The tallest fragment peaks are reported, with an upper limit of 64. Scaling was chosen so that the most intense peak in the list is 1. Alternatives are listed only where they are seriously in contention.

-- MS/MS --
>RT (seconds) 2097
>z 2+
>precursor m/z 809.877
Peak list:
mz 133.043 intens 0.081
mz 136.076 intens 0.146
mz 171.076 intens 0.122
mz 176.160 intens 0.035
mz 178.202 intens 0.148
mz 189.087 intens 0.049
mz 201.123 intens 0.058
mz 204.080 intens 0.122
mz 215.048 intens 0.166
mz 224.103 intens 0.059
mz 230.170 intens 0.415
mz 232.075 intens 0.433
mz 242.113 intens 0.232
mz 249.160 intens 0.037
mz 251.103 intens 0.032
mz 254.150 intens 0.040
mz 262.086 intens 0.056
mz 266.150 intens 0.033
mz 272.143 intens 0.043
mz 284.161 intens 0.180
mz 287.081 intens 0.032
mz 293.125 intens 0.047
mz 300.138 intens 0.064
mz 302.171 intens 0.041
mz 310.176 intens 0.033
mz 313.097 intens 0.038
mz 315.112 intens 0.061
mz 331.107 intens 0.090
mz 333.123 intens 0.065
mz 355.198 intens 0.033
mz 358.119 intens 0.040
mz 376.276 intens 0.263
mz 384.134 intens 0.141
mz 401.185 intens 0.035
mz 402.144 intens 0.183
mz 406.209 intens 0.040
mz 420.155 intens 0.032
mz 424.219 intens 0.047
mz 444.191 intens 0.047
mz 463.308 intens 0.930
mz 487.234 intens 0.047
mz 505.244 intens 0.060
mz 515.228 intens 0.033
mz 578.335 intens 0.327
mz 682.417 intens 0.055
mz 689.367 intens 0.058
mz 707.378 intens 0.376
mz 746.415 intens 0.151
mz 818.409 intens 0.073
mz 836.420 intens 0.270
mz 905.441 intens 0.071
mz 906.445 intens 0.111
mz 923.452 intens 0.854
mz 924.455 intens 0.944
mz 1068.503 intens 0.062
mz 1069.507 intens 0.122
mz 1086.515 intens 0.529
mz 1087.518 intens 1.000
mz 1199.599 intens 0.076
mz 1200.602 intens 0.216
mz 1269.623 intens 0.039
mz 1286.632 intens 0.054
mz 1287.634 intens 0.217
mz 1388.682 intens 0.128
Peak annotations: {"376.276": "y1", "463.308": "y2", "578.335": "y3", "707.378": "y4", "836.420": "y5", "923.452": "y6", "1086.515": "y7", "1199.599": "y8", "1286.632": "y9", "232.075": "b2", "333.123": "b3", "420.155": "b4", "689.367": "y4-H2O", "818.409": "y5-H2O", "905.441": "y6-H2O", "1068.503": "y7-H2O", "315.112": "b3-H2O", "402.144": "b4-H2O", "515.228": "b5-H2O", "204.080": "a2", "171.076": "int TS-H2O", "189.087": "int TS", "201.123": "int SL", "251.103": "int YS", "262.086": "int C[Carbamidomethyl]T", "284.161": "int TSL-H2O", "302.171": "int TSL", "133.043": "immonium C(cam)", "136.076": "immonium Y", "230.170": "intact tag", "924.455": "y6 13C"}
Best candidate: AC[Carbamidomethyl]TSLYSEEDSK[TMT6plex]
How sure: confident, 99%
Not ruled out: none
PTMs: carbamidomethylation on C2 and a TMT 6/10/11-plex tag on K12
Cleavages seen: 10 of 11
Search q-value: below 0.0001
Protein: Acetyl-CoA carboxylase 2 (Acacb, E9Q4Z2)
Protein positions: 1392-1403
Taxon: Mus musculus
Measured neutral mass: 1617.739 Da
Residues the ladder does not order: A1-C2

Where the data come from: The sample derives from Mus musculus. Proteolytic enzyme: trypsin. Measured on Orbitrap Fusion Lumos (HCD).